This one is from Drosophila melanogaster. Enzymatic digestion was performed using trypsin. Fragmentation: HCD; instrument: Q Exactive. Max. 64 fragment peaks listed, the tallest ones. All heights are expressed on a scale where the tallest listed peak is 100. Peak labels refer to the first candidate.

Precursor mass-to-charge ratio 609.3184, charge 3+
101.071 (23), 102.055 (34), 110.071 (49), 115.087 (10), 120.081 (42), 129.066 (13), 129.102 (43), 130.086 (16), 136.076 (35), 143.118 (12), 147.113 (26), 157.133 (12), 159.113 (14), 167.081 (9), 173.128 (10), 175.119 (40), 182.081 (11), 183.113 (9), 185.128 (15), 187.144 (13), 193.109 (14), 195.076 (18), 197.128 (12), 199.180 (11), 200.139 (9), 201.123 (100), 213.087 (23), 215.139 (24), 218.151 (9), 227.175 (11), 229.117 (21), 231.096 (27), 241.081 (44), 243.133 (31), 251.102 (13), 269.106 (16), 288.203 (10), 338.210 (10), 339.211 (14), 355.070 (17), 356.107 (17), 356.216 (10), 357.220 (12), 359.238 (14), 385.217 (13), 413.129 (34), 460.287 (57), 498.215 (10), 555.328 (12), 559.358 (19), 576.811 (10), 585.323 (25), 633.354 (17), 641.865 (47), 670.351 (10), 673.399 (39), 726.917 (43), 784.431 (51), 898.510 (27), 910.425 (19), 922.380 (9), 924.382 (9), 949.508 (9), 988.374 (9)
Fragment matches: y1 (175.119), y2 (288.203), y3 (359.238), y4 (460.287), y5 (559.358), y6 (673.399), y8 (898.510), y10++ (585.323), y11++ (641.865), y13++ (726.917), y14++ (784.431), y10-NH3++ (576.811), y11-NH3++ (633.354), b2-H2O (241.081), b3-H2O (356.107), b4-H2O (413.129), b8-H2O (910.425), a1 (102.055), a2 (231.096), AL-CO internal (157.133), VT-CO internal (173.128), VT-H2O internal (183.113), AL internal (185.128), LI-CO internal (199.180), VT internal (201.123), DP internal (213.087), LI internal (227.175), IRD internal (385.217), Imm-Q (101.071)
Peptide candidates:
- EEN[+0.9840]GLIRDPQNVTALR | secure
Intensity explained: 58%
Bond coverage: 11 of 15
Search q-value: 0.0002
Precursor neutral mass: 1824.933 Da